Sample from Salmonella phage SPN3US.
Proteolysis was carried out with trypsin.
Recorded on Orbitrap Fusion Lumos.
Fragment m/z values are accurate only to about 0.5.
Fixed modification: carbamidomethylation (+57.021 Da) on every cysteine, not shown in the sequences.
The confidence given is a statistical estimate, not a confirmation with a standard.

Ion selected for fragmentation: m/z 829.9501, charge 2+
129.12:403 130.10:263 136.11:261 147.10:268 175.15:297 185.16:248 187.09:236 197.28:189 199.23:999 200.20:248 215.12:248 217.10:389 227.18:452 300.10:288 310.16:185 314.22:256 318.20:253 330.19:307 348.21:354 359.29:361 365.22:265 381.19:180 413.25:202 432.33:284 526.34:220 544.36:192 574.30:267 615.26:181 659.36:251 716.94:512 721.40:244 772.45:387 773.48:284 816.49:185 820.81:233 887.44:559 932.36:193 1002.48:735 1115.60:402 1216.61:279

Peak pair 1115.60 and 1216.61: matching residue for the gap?
A difference of 101.01 is observed; it matches threonine (T), residue mass 101.05.

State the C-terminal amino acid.
Lysine, K.

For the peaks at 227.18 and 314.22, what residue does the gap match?
The gap amounts to 87.04; the matching residue is serine (S) at residue mass 87.03.

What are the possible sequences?
LLSETIDDLNIREK [99%]

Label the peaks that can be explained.
129.12,y1-H2O
147.10,y1
199.23,a2
227.18,b2
314.22,b3
432.33,y3
526.34,b5-H2O
544.36,b5
659.36,y5
716.94,y12²⁺
772.45,y6 or b7
820.81,precursor-H2O²⁺
887.44,y7 or b8
1002.48,y8
1115.60,y9
1216.61,y10

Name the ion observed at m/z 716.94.
Ion: y12²⁺. m/z: 716.94. Corresponds to the last 12 residues (SETIDDLNIREK), charge 2+.

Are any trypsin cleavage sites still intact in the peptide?
Missed sites: 1, after R12.

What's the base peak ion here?
m/z 199.23 represents a2, namely the first 2 residues (LL), charge 1+, minus CO.